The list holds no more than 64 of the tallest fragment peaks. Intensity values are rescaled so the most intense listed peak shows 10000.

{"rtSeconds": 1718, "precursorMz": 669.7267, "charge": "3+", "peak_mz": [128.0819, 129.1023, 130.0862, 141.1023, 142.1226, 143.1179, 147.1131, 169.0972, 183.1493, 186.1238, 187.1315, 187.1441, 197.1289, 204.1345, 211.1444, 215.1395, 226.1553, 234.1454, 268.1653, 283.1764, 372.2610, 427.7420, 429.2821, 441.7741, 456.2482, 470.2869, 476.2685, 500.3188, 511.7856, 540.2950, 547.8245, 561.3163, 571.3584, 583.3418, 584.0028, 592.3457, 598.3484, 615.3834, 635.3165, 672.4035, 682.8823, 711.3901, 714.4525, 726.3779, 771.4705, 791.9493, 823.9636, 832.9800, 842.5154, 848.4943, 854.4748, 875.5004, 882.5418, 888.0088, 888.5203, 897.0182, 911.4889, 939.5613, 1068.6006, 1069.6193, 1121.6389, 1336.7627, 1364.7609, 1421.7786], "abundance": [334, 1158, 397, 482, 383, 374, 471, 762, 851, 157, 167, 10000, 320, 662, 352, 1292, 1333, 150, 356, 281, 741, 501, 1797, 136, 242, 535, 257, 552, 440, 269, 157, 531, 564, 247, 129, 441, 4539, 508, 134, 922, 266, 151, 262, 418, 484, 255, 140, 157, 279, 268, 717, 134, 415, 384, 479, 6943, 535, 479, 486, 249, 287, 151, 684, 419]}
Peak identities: 147.1131 y1 +K; 429.2821 y3 +PK[+57.0215]; 500.3188 y4 +A; 571.3584 y5 +A; 672.4035 y6 +T; 771.4705 y7 +V; 842.5154 y8 +A; 939.5613 y9 +P; 470.2869 y9(2+); 791.9493 y14(2+); 848.4943 y15(2+) +I; 897.0182 y16(2+) +P; 598.3484 y16(3+); 215.1395 b2 +TI; 1068.6006 b9; 129.1023 y1-18; 130.0862 y1-17; 888.0088 y16-18(2+); 197.1289 b2-18; 187.1441 a2; 141.1023 internal PA-28; 169.0972 internal PA; 183.1493 internal IP-28; 211.1444 internal IP; 226.1553 internal KP; 268.1653 internal PAV; 283.1764 internal PK[+57.0215]; 726.3779 internal PITREE
Putative IDs:
1. TIPITREEKPAVTAAPK[+57.0215]K (prob. 70%)

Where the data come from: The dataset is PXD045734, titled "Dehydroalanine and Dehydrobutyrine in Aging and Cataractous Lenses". Organism of origin: Homo sapiens. Proteins were cut into peptides with trypsin. Run on Q Exactive, fragmented with HCD.